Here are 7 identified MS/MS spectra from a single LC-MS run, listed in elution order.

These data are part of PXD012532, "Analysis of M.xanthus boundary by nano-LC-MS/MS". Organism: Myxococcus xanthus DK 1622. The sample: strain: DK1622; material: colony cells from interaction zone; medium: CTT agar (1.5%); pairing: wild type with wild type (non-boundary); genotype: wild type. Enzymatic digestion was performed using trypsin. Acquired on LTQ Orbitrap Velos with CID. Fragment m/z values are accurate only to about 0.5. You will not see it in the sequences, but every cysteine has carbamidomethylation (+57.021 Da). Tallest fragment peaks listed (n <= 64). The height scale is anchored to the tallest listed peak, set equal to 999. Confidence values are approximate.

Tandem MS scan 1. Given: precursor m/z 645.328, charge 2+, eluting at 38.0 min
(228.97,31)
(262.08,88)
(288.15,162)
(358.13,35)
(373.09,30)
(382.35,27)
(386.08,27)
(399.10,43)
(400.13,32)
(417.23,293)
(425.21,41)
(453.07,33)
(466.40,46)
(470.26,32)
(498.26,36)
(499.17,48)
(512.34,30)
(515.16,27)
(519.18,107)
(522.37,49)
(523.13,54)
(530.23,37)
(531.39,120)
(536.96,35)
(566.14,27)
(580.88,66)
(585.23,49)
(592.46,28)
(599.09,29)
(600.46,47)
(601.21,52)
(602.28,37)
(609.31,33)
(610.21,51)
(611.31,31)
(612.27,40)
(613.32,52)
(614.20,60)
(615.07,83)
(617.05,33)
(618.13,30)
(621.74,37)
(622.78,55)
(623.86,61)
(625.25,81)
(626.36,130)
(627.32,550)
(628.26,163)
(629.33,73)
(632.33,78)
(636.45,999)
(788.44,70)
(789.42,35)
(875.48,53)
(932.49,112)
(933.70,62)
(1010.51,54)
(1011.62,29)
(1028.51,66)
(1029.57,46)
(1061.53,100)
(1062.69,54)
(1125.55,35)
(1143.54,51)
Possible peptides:
1. EVEGSGVIKEDK, firm, 99%
Peak assignments:
(228.97,31) [unassigned]
(262.08,88) [y2]
(288.15,162) [unassigned]
(358.13,35) [b3]
(373.09,30) [y3-H2O]
(382.35,27) [unassigned]
(386.08,27) [unassigned]
(399.10,43) [unassigned]
(400.13,32) [unassigned]
(417.23,293) [unassigned]
(425.21,41) [unassigned]
(453.07,33) [unassigned]
(466.40,46) [unassigned]
(470.26,32) [unassigned]
(498.26,36) [unassigned]
(499.17,48) [unassigned]
(512.34,30) [unassigned]
(515.16,27) [unassigned]
(519.18,107) [y4]
(522.37,49) [unassigned]
(523.13,54) [unassigned]
(530.23,37) [unassigned]
(531.39,120) [y10++]
(536.96,35) [unassigned]
(566.14,27) [unassigned]
(580.88,66) [unassigned]
(585.23,49) [unassigned]
(592.46,28) [unassigned]
(599.09,29) [unassigned]
(600.46,47) [unassigned]
(601.21,52) [unassigned]
(602.28,37) [unassigned]
(609.31,33) [unassigned]
(610.21,51) [unassigned]
(611.31,31) [unassigned]
(612.27,40) [unassigned]
(613.32,52) [unassigned]
(614.20,60) [unassigned]
(615.07,83) [unassigned]
(617.05,33) [unassigned]
(618.13,30) [unassigned]
(621.74,37) [unassigned]
(622.78,55) [unassigned]
(623.86,61) [unassigned]
(625.25,81) [unassigned]
(626.36,130) [unassigned]
(627.32,550) [unassigned]
(628.26,163) [unassigned]
(629.33,73) [unassigned]
(632.33,78) [y5]
(636.45,999) [p-H2O++]
(788.44,70) [y7]
(789.42,35) [y7 M+1]
(875.48,53) [y8]
(932.49,112) [y9]
(933.70,62) [unassigned]
(1010.51,54) [b10-H2O]
(1011.62,29) [unassigned]
(1028.51,66) [b10]
(1029.57,46) [b10 M+1]
(1061.53,100) [y10]
(1062.69,54) [y10 M+1]
(1125.55,35) [b11-H2O]
(1143.54,51) [unassigned]

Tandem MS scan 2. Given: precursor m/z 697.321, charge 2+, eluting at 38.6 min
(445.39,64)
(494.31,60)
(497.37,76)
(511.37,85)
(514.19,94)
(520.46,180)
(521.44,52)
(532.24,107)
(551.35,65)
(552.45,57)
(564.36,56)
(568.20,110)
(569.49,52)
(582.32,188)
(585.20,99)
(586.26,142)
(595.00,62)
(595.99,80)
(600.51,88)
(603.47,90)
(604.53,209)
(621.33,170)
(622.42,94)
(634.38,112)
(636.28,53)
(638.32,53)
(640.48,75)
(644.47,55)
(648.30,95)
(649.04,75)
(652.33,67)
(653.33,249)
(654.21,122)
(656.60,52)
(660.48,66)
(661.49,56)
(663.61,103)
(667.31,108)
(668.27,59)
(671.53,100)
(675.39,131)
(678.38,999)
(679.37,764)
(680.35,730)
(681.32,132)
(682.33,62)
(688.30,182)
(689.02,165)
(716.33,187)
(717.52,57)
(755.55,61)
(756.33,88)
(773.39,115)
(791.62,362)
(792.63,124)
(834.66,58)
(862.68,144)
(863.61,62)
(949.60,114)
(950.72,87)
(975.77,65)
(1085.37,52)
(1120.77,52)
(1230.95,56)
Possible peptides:
1. DASGNSAIGTCNVK, firm, 99%
Peak assignments:
(445.39,64) [unassigned]
(494.31,60) [unassigned]
(497.37,76) [unassigned]
(511.37,85) [unassigned]
(514.19,94) [b6-H2O]
(520.46,180) [y4]
(521.44,52) [y4 M+1]
(532.24,107) [b6]
(551.35,65) [unassigned]
(552.45,57) [unassigned]
(564.36,56) [unassigned]
(568.20,110) [unassigned]
(569.49,52) [unassigned]
(582.32,188) [unassigned]
(585.20,99) [b7-H2O]
(586.26,142) [b7-NH3]
(595.00,62) [unassigned]
(595.99,80) [unassigned]
(600.51,88) [unassigned]
(603.47,90) [unassigned]
(604.53,209) [y12++]
(621.33,170) [y5]
(622.42,94) [unassigned]
(634.38,112) [unassigned]
(636.28,53) [unassigned]
(638.32,53) [unassigned]
(640.48,75) [unassigned]
(644.47,55) [unassigned]
(648.30,95) [unassigned]
(649.04,75) [unassigned]
(652.33,67) [unassigned]
(653.33,249) [unassigned]
(654.21,122) [unassigned]
(656.60,52) [unassigned]
(660.48,66) [unassigned]
(661.49,56) [unassigned]
(663.61,103) [unassigned]
(667.31,108) [unassigned]
(668.27,59) [unassigned]
(671.53,100) [unassigned]
(675.39,131) [unassigned]
(678.38,999) [y6]
(679.37,764) [unassigned]
(680.35,730) [unassigned]
(681.32,132) [unassigned]
(682.33,62) [unassigned]
(688.30,182) [p-H2O++]
(689.02,165) [unassigned]
(716.33,187) [b8]
(717.52,57) [b8 M+1]
(755.55,61) [unassigned]
(756.33,88) [b9-NH3]
(773.39,115) [b9]
(791.62,362) [y7]
(792.63,124) [y7 M+1]
(834.66,58) [unassigned]
(862.68,144) [unassigned]
(863.61,62) [unassigned]
(949.60,114) [y9]
(950.72,87) [y9 M+1]
(975.77,65) [unassigned]
(1085.37,52) [unassigned]
(1120.77,52) [unassigned]
(1230.95,56) [unassigned]

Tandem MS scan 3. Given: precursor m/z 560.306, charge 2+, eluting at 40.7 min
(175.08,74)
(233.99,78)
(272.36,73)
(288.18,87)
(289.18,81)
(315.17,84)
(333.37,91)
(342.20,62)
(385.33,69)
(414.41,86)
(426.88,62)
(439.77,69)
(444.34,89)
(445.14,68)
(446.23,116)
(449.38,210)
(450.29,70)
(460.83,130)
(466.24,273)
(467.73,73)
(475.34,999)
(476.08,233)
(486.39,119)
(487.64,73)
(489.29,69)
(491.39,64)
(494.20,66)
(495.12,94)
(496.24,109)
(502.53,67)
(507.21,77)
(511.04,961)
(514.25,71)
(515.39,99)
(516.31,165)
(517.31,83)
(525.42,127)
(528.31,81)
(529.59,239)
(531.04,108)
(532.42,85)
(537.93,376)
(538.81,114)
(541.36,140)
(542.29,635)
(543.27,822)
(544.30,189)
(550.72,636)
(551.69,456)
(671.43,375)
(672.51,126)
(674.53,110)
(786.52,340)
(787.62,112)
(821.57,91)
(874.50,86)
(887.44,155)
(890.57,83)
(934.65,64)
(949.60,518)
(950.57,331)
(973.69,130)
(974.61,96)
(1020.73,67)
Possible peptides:
1. VAYDKPGLEK, firm, 98%
Peak assignments:
(175.08,74) [unassigned]
(233.99,78) [unassigned]
(272.36,73) [y5++]
(288.18,87) [unassigned]
(289.18,81) [unassigned]
(315.17,84) [unassigned]
(333.37,91) [unassigned]
(342.20,62) [unassigned]
(385.33,69) [unassigned]
(414.41,86) [unassigned]
(426.88,62) [unassigned]
(439.77,69) [unassigned]
(444.34,89) [unassigned]
(445.14,68) [unassigned]
(446.23,116) [y4]
(449.38,210) [b4]
(450.29,70) [b4 M+1]
(460.83,130) [unassigned]
(466.24,273) [unassigned]
(467.73,73) [unassigned]
(475.34,999) [y8++]
(476.08,233) [unassigned]
(486.39,119) [unassigned]
(487.64,73) [unassigned]
(489.29,69) [unassigned]
(491.39,64) [unassigned]
(494.20,66) [unassigned]
(495.12,94) [unassigned]
(496.24,109) [unassigned]
(502.53,67) [unassigned]
(507.21,77) [unassigned]
(511.04,961) [y9++]
(514.25,71) [unassigned]
(515.39,99) [unassigned]
(516.31,165) [unassigned]
(517.31,83) [unassigned]
(525.42,127) [y5-H2O]
(528.31,81) [unassigned]
(529.59,239) [unassigned]
(531.04,108) [unassigned]
(532.42,85) [unassigned]
(537.93,376) [unassigned]
(538.81,114) [unassigned]
(541.36,140) [unassigned]
(542.29,635) [unassigned]
(543.27,822) [y5]
(544.30,189) [y5 M+1]
(550.72,636) [unassigned]
(551.69,456) [unassigned]
(671.43,375) [y6]
(672.51,126) [y6 M+1]
(674.53,110) [b6]
(786.52,340) [y7]
(787.62,112) [y7 M+1]
(821.57,91) [unassigned]
(874.50,86) [unassigned]
(887.44,155) [unassigned]
(890.57,83) [unassigned]
(934.65,64) [unassigned]
(949.60,518) [y8]
(950.57,331) [y8 M+1]
(973.69,130) [b9]
(974.61,96) [b9 M+1]
(1020.73,67) [y9]

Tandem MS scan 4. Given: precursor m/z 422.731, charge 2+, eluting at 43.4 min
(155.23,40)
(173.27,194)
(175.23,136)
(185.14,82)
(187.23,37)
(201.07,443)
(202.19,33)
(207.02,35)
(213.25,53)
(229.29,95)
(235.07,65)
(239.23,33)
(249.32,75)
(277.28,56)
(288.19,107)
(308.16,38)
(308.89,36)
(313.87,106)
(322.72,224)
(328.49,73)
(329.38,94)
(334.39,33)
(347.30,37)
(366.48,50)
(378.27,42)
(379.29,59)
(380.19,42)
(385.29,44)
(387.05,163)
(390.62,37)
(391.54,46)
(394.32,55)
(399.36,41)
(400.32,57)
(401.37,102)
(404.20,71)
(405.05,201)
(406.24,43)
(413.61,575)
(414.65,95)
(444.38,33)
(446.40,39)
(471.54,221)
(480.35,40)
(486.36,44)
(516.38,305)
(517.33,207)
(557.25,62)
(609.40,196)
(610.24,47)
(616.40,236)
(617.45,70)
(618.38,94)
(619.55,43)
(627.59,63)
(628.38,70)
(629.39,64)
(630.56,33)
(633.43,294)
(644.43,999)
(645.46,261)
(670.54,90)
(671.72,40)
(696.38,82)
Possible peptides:
1. AEQDLIR, firm, 98%
Peak assignments:
(155.23,40) [unassigned]
(173.27,194) [a2]
(175.23,136) [y1]
(185.14,82) [unassigned]
(187.23,37) [unassigned]
(201.07,443) [b2]
(202.19,33) [unassigned]
(207.02,35) [unassigned]
(213.25,53) [unassigned]
(229.29,95) [unassigned]
(235.07,65) [unassigned]
(239.23,33) [unassigned]
(249.32,75) [unassigned]
(277.28,56) [unassigned]
(288.19,107) [y2]
(308.16,38) [unassigned]
(308.89,36) [unassigned]
(313.87,106) [unassigned]
(322.72,224) [y5++]
(328.49,73) [unassigned]
(329.38,94) [b3]
(334.39,33) [unassigned]
(347.30,37) [unassigned]
(366.48,50) [unassigned]
(378.27,42) [unassigned]
(379.29,59) [unassigned]
(380.19,42) [unassigned]
(385.29,44) [unassigned]
(387.05,163) [unassigned]
(390.62,37) [unassigned]
(391.54,46) [unassigned]
(394.32,55) [unassigned]
(399.36,41) [unassigned]
(400.32,57) [unassigned]
(401.37,102) [y3]
(404.20,71) [unassigned]
(405.05,201) [unassigned]
(406.24,43) [unassigned]
(413.61,575) [p-H2O++]
(414.65,95) [unassigned]
(444.38,33) [b4]
(446.40,39) [unassigned]
(471.54,221) [unassigned]
(480.35,40) [unassigned]
(486.36,44) [unassigned]
(516.38,305) [y4]
(517.33,207) [unassigned]
(557.25,62) [b5]
(609.40,196) [unassigned]
(610.24,47) [unassigned]
(616.40,236) [unassigned]
(617.45,70) [unassigned]
(618.38,94) [unassigned]
(619.55,43) [unassigned]
(627.59,63) [unassigned]
(628.38,70) [unassigned]
(629.39,64) [unassigned]
(630.56,33) [unassigned]
(633.43,294) [unassigned]
(644.43,999) [y5]
(645.46,261) [y5 M+1]
(670.54,90) [b6]
(671.72,40) [b6 M+1]
(696.38,82) [unassigned]

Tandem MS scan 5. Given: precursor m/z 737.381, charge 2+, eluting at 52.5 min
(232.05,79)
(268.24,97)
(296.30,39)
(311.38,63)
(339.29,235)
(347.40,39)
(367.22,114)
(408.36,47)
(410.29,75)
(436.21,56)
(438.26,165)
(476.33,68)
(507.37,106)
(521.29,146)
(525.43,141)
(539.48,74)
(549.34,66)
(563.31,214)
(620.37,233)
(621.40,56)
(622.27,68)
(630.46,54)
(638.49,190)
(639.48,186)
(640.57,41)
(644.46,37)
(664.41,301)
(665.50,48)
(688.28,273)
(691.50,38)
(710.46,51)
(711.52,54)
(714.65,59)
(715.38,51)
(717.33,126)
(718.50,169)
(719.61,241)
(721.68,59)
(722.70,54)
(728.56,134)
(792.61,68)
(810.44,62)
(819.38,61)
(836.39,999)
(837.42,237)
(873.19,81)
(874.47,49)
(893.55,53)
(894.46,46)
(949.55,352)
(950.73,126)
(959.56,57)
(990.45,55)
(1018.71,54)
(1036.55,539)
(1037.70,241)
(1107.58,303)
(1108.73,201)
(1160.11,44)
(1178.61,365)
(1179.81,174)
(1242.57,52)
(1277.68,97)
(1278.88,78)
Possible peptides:
1. VPVAASITATSEDGR, firm, 99%
Peak assignments:
(232.05,79) [y2]
(268.24,97) [a3]
(296.30,39) [b3]
(311.38,63) [unassigned]
(339.29,235) [a4]
(347.40,39) [unassigned]
(367.22,114) [b4]
(408.36,47) [unassigned]
(410.29,75) [a5]
(436.21,56) [unassigned]
(438.26,165) [b5]
(476.33,68) [y4]
(507.37,106) [b6-H2O]
(521.29,146) [unassigned]
(525.43,141) [b6]
(539.48,74) [unassigned]
(549.34,66) [unassigned]
(563.31,214) [y5]
(620.37,233) [b7-H2O]
(621.40,56) [b7-H2O M+1]
(622.27,68) [unassigned]
(630.46,54) [unassigned]
(638.49,190) [b7]
(639.48,186) [unassigned]
(640.57,41) [unassigned]
(644.46,37) [unassigned]
(664.41,301) [y6]
(665.50,48) [y6 M+1]
(688.28,273) [unassigned]
(691.50,38) [unassigned]
(710.46,51) [unassigned]
(711.52,54) [a8]
(714.65,59) [unassigned]
(715.38,51) [unassigned]
(717.33,126) [y7-H2O]
(718.50,169) [unassigned]
(719.61,241) [unassigned]
(721.68,59) [unassigned]
(722.70,54) [unassigned]
(728.56,134) [p-H2O++]
(792.61,68) [b9-H2O]
(810.44,62) [b9]
(819.38,61) [y8-NH3]
(836.39,999) [y8]
(837.42,237) [y8 M+1]
(873.19,81) [unassigned]
(874.47,49) [unassigned]
(893.55,53) [b10-H2O]
(894.46,46) [unassigned]
(949.55,352) [y9]
(950.73,126) [y9 M+1]
(959.56,57) [unassigned]
(990.45,55) [unassigned]
(1018.71,54) [unassigned]
(1036.55,539) [y10]
(1037.70,241) [y10 M+1]
(1107.58,303) [y11]
(1108.73,201) [y11 M+1]
(1160.11,44) [unassigned]
(1178.61,365) [y12]
(1179.81,174) [unassigned]
(1242.57,52) [b13]
(1277.68,97) [y13]
(1278.88,78) [y13 M+1]

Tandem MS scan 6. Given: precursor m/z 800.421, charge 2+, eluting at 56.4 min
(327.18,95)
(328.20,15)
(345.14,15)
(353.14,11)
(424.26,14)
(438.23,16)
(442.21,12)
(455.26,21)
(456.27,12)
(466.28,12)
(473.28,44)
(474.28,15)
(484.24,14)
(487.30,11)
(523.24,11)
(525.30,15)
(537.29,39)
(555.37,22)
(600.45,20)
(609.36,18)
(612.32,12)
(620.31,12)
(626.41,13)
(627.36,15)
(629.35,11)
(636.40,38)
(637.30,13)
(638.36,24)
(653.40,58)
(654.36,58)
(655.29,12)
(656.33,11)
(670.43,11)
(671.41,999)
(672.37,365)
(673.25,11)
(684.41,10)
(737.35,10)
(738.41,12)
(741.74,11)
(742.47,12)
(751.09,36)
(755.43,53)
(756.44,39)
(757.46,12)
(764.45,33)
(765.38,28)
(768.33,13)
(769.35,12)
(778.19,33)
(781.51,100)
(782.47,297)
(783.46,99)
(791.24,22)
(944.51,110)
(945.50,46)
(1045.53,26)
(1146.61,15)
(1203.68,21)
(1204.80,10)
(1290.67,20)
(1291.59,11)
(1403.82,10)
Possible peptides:
1. VPLSGTTPSSAADQLR, good, 90%
Peak assignments:
(327.18,95) [unassigned]
(328.20,15) [unassigned]
(345.14,15) [unassigned]
(353.14,11) [unassigned]
(424.26,14) [unassigned]
(438.23,16) [unassigned]
(442.21,12) [unassigned]
(455.26,21) [unassigned]
(456.27,12) [unassigned]
(466.28,12) [unassigned]
(473.28,44) [unassigned]
(474.28,15) [unassigned]
(484.24,14) [unassigned]
(487.30,11) [unassigned]
(523.24,11) [unassigned]
(525.30,15) [unassigned]
(537.29,39) [b6-H2O]
(555.37,22) [b6]
(600.45,20) [unassigned]
(609.36,18) [unassigned]
(612.32,12) [unassigned]
(620.31,12) [unassigned]
(626.41,13) [unassigned]
(627.36,15) [unassigned]
(629.35,11) [unassigned]
(636.40,38) [unassigned]
(637.30,13) [unassigned]
(638.36,24) [b7-H2O]
(653.40,58) [unassigned]
(654.36,58) [unassigned]
(655.29,12) [unassigned]
(656.33,11) [unassigned]
(670.43,11) [unassigned]
(671.41,999) [unassigned]
(672.37,365) [unassigned]
(673.25,11) [unassigned]
(684.41,10) [unassigned]
(737.35,10) [unassigned]
(738.41,12) [unassigned]
(741.74,11) [unassigned]
(742.47,12) [unassigned]
(751.09,36) [y15++]
(755.43,53) [unassigned]
(756.44,39) [unassigned]
(757.46,12) [unassigned]
(764.45,33) [unassigned]
(765.38,28) [unassigned]
(768.33,13) [unassigned]
(769.35,12) [unassigned]
(778.19,33) [unassigned]
(781.51,100) [unassigned]
(782.47,297) [unassigned]
(783.46,99) [unassigned]
(791.24,22) [unassigned]
(944.51,110) [y9]
(945.50,46) [y9 M+1]
(1045.53,26) [y10]
(1146.61,15) [unassigned]
(1203.68,21) [y12]
(1204.80,10) [y12 M+1]
(1290.67,20) [y13]
(1291.59,11) [y13 M+1]
(1403.82,10) [unassigned]

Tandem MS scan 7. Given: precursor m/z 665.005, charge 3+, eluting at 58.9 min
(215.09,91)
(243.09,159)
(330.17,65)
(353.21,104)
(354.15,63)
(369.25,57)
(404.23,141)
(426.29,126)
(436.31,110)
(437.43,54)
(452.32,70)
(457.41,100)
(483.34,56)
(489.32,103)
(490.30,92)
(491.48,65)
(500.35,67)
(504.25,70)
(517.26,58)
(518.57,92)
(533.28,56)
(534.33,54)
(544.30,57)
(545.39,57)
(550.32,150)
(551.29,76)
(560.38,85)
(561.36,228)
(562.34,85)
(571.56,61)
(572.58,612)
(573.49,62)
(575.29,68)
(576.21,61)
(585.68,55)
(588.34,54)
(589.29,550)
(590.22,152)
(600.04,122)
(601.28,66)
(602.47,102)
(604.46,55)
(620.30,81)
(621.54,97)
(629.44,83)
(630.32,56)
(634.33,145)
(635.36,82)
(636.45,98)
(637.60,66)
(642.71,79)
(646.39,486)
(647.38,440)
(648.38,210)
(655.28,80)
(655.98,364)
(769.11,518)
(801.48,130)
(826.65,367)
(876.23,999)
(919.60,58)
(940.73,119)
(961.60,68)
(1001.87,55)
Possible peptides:
1. IEVDPQLTTAQAHEVADR, good, 90%
Peak assignments:
(215.09,91) [a2]
(243.09,159) [b2]
(330.17,65) [unassigned]
(353.21,104) [unassigned]
(354.15,63) [unassigned]
(369.25,57) [unassigned]
(404.23,141) [unassigned]
(426.29,126) [unassigned]
(436.31,110) [unassigned]
(437.43,54) [unassigned]
(452.32,70) [unassigned]
(457.41,100) [b4]
(483.34,56) [unassigned]
(489.32,103) [unassigned]
(490.30,92) [unassigned]
(491.48,65) [unassigned]
(500.35,67) [unassigned]
(504.25,70) [unassigned]
(517.26,58) [unassigned]
(518.57,92) [unassigned]
(533.28,56) [unassigned]
(534.33,54) [unassigned]
(544.30,57) [unassigned]
(545.39,57) [unassigned]
(550.32,150) [unassigned]
(551.29,76) [unassigned]
(560.38,85) [unassigned]
(561.36,228) [unassigned]
(562.34,85) [unassigned]
(571.56,61) [unassigned]
(572.58,612) [unassigned]
(573.49,62) [unassigned]
(575.29,68) [unassigned]
(576.21,61) [unassigned]
(585.68,55) [unassigned]
(588.34,54) [unassigned]
(589.29,550) [y5]
(590.22,152) [y5 M+1]
(600.04,122) [y11++]
(601.28,66) [unassigned]
(602.47,102) [unassigned]
(604.46,55) [unassigned]
(620.30,81) [unassigned]
(621.54,97) [unassigned]
(629.44,83) [unassigned]
(630.32,56) [unassigned]
(634.33,145) [b12++]
(635.36,82) [unassigned]
(636.45,98) [unassigned]
(637.60,66) [unassigned]
(642.71,79) [unassigned]
(646.39,486) [unassigned]
(647.38,440) [unassigned]
(648.38,210) [unassigned]
(655.28,80) [unassigned]
(655.98,364) [unassigned]
(769.11,518) [y14++]
(801.48,130) [unassigned]
(826.65,367) [y15++]
(876.23,999) [y16++]
(919.60,58) [unassigned]
(940.73,119) [y17++]
(961.60,68) [unassigned]
(1001.87,55) [unassigned]